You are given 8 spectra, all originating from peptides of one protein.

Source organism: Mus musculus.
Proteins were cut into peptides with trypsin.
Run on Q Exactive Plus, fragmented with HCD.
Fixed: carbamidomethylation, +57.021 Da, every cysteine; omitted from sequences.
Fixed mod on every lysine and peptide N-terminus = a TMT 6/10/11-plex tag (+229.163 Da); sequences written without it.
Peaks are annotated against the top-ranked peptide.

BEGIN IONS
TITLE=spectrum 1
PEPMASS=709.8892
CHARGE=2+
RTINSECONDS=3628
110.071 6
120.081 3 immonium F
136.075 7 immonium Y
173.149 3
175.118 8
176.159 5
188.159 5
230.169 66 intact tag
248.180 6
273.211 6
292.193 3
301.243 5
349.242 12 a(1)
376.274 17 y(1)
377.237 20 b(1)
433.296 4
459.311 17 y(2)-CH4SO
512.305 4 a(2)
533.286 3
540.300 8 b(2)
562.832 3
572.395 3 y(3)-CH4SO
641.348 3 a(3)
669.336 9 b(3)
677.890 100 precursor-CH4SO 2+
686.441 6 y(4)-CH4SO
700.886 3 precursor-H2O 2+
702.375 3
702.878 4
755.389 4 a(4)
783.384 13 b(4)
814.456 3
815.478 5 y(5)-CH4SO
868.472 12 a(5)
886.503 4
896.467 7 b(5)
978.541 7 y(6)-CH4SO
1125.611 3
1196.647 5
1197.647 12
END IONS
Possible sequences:
  FYENIM(+15.99)K, 99%

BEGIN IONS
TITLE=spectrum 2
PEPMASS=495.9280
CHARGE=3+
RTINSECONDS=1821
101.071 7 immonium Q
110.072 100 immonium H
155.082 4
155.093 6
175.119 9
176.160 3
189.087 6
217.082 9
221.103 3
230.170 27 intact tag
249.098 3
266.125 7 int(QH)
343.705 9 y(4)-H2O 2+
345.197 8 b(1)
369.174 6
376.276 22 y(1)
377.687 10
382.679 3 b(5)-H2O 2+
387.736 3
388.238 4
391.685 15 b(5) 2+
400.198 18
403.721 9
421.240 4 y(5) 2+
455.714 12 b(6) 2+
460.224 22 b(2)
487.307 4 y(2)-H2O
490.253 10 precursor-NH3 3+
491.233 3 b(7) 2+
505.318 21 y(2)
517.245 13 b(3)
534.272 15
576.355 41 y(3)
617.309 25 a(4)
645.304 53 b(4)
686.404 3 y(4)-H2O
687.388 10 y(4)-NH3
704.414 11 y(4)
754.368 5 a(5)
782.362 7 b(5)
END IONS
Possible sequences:
  DDGQHQAEK, 99%

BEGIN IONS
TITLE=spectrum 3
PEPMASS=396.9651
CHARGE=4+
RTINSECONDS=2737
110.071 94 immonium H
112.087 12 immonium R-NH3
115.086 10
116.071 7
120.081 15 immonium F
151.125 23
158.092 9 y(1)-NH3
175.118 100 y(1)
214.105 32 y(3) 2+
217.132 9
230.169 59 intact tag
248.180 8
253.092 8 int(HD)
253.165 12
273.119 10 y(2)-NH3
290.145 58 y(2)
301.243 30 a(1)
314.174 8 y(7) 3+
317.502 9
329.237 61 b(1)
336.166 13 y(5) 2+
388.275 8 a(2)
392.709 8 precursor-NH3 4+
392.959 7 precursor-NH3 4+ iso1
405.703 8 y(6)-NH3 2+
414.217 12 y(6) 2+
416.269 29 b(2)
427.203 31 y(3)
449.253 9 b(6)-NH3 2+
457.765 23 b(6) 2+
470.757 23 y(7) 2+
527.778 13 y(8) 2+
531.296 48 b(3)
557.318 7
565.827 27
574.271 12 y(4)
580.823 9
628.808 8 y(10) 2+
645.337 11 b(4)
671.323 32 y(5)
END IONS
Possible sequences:
  VSDNLRPFHDR, 99%

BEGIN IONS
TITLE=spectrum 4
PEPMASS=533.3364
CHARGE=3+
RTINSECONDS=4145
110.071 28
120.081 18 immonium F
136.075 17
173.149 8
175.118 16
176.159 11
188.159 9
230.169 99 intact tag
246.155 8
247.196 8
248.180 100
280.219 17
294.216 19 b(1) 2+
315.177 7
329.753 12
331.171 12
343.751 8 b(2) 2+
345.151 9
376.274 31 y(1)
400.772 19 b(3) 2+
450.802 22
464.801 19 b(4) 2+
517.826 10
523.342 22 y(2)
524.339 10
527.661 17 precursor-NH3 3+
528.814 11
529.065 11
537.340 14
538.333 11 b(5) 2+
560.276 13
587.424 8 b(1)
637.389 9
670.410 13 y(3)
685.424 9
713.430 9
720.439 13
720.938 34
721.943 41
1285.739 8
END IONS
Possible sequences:
  KVNQFFK, 99%

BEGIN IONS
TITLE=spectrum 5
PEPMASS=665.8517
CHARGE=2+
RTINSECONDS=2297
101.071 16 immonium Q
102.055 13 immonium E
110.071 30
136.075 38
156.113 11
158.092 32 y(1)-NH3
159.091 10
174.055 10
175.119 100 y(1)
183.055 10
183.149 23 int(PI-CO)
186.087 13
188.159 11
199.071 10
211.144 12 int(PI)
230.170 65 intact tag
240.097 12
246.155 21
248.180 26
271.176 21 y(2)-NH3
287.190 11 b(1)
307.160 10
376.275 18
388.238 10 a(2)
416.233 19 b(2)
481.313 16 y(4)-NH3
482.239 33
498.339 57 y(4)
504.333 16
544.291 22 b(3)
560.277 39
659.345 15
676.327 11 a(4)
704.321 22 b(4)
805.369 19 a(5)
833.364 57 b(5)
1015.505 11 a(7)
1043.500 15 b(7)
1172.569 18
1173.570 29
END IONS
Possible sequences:
  GEQCEPILR, 99%

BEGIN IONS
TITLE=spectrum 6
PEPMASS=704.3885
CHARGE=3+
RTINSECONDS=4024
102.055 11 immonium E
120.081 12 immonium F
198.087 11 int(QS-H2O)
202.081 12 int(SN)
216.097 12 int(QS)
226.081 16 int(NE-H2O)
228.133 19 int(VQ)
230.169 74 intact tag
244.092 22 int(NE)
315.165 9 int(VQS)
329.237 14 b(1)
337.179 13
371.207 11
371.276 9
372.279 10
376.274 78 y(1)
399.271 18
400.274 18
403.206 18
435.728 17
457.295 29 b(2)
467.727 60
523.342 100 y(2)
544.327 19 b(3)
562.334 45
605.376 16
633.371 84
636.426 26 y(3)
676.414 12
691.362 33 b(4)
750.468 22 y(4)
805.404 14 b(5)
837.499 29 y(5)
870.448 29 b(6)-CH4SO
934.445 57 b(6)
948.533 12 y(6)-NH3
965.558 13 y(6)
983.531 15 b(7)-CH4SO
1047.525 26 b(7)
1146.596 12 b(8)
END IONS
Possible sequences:
  VQSM(+15.99)NEIVQSNLFK, 99%

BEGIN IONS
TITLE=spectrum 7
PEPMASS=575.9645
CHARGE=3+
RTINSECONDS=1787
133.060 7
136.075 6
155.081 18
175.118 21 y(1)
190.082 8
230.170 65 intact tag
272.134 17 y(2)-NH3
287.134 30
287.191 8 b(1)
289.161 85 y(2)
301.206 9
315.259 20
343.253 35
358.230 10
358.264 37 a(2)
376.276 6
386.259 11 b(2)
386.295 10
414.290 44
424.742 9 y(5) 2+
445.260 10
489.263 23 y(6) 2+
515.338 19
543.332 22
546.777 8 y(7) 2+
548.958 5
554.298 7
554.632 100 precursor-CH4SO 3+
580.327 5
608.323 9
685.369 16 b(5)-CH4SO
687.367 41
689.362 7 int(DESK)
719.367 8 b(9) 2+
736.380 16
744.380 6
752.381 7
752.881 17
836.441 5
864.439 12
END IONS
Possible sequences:
  GVM(+15.99)TDESKDNR, 99%

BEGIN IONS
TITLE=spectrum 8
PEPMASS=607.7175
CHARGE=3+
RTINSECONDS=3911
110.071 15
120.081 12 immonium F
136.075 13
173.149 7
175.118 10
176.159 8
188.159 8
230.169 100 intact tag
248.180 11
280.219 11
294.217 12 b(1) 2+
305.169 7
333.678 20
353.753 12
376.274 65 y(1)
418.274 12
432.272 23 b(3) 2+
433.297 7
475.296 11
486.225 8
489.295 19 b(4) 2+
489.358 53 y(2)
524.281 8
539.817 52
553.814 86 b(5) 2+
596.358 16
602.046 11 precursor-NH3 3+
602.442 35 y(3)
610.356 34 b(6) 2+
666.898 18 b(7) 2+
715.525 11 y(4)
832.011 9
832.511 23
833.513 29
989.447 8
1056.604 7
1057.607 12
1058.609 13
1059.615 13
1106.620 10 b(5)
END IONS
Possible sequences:
  KFENEIILK, 99%

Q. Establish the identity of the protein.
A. Dedicator of cytokinesis protein 2 (Dock2, Q8C3J5).